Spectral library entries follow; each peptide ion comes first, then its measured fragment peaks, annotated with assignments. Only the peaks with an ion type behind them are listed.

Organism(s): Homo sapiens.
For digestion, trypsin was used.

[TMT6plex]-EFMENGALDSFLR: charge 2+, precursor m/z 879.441
120.081 16 Imm-F
158.091 7 y1-17
175.119 55 y1
230.170 48 cleaved tag
271.176 9 y2-17
331.219 38 a1
359.212 59 b1
478.286 15 a2
506.280 60 b2
522.303 100 y4
637.324 16 b3
766.370 14 b4
937.431 10 b6
992.533 14 y9
1008.463 14 b7
1121.549 13 b8
1252.593 14 y11
Chance of being right: 99%

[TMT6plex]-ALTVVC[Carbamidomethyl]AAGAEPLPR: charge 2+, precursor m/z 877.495
175.118 12 y1
230.170 87 cleaved tag
255.145 52 y2-17
272.174 12 y2
273.213 20 a1
301.208 61 b1
414.293 19 b2
482.310 100 y4
515.339 64 b3
596.393 14 b4-18
614.409 17 b4
1041.507 15 y10
1140.588 16 y11
Chance of being right: 99%

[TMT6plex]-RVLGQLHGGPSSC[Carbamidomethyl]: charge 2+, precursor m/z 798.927
110.071 99 Imm-H
155.081 9 int. GP
157.097 10 int. PS-28
167.082 8 int. PS-18
179.048 26 y1
185.092 8 int. PS
195.089 15 int. HG
230.170 8 cleaved tag
242.113 8 int. GPS
248.070 10 y2-18
252.109 11 int. HGG
266.080 58 y2
299.135 9 int. GGPS
353.112 10 y3
386.270 24 b1
450.165 43 y4
457.345 12 a2
468.312 5 b2-17
485.339 4 b2
507.188 17 y5
517.328 17 b7(2+)
545.838 22 b8(2+)
564.210 10 y6
565.836 5 b9-17(2+)
570.429 11 a3
574.348 20 b9(2+)
581.398 8 b3-17
598.424 5 b3
638.420 11 b4-17
655.445 21 b4
701.262 25 y7
755.508 23 a5
766.477 51 b5-17
783.505 56 b5
868.593 100 a6
879.557 36 b6-17
896.590 45 b6
1005.654 40 a7
1033.652 35 b7
1062.671 9 a8
1073.641 5 b8-17
1090.664 17 b8
1147.691 20 b9
Chance of being right: 99%